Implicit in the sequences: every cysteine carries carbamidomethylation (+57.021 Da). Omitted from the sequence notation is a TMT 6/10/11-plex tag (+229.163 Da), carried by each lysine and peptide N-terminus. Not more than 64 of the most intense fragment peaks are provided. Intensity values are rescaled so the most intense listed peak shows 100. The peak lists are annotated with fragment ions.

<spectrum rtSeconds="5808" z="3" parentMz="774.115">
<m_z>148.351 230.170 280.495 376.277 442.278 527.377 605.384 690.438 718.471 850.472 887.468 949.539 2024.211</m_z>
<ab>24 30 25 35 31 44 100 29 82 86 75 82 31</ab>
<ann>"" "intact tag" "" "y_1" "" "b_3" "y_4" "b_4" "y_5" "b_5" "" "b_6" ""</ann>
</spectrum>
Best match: ILAYCVLPSENIIAASK - high
Calculated monoisotopic mass: 2319.3278 Da; Intensity explained: 72%; Cleavages seen: 7 of 16; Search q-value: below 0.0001; Observed mass: 2319.323 Da; Order not shown by the fragments: I1-A3, L7-I12, A14-S16

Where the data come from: The origin of the sample is Danio rerio. Digestion of the proteins employed trypsin. Note that the instrument was Q Exactive.